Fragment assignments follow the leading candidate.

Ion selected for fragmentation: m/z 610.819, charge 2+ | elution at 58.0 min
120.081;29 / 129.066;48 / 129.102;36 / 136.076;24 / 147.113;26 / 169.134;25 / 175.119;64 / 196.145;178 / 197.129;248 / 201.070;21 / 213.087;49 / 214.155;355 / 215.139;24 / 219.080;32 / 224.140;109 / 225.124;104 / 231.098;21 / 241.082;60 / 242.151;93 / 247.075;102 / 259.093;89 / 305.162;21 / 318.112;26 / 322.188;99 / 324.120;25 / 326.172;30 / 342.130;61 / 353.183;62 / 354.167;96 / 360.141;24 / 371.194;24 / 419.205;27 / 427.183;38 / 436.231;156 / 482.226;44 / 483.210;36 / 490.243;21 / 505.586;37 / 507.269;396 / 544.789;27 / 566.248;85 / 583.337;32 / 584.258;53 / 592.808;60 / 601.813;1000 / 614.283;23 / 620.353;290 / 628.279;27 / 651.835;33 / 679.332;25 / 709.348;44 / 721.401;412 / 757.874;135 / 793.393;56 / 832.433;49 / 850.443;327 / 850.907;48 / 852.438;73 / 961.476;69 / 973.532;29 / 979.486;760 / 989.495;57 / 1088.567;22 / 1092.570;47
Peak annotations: [(175.12, "y1 +R"), (322.19, "y2 +F"), (436.23, "y3 +N"), (507.27, "y4 +A"), (620.35, "y5 +L"), (721.40, "y6 +T"), (850.44, "y7 +E"), (979.49, "y8 +E"), (490.24, "y8^2+"), (1092.57, "y9 +I"), (242.15, "b2 +QI"), (371.19, "b3 +E"), (305.16, "y2-NH3"), (419.21, "y3-NH3"), (832.43, "y7-H2O"), (961.48, "y8-H2O"), (224.14, "b2-H2O"), (225.12, "b2-NH3"), (353.18, "b3-H2O"), (354.17, "b3-NH3"), (482.23, "b4-H2O"), (483.21, "b4-NH3"), (584.26, "b5-NH3"), (214.16, "a2"), (601.81, "precursor-H2O^2+"), (197.13, "internal TL-H2O"), (213.09, "internal ET-H2O"), (215.14, "internal TL"), (231.10, "internal ET"), (241.08, "internal EE-H2O"), (259.09, "internal EE"), (342.13, "internal EET-H2O"), (360.14, "internal EET"), (120.08, "imm F")]
Candidate sequences:
1) QIEETLANFR - 99%
Mods: none | Theoretical neutral mass: 1219.6197 Da | Matched intensity: 79% | Bonds covered: 9 of 9 | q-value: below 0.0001 | Residues the ladder does not order: none
Another precursor seems to contribute: MDAPDVDVHGPDWHLK, 3+, precursor 611.29. Ions: y1 147.11, b2 247.08, b3 318.11, y4 583.34, y7 852.44, y8 989.50, y9 1088.57

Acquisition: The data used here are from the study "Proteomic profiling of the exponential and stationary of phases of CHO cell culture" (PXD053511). organism=Cricetulus griseus. Sample details: strain: CHO-K1GS (non-antibody producing); material: cell pellet; medium: CD FortiCHO with 4 mM L-glutamine; treatment: cycloheximide before harvest; dose: 100 µg/ml for 5 min; time: 96 h (exponential phase). The proteins underwent trypsin digestion. Precursors were fragmented using HCD; instrument: Orbitrap Eclipse.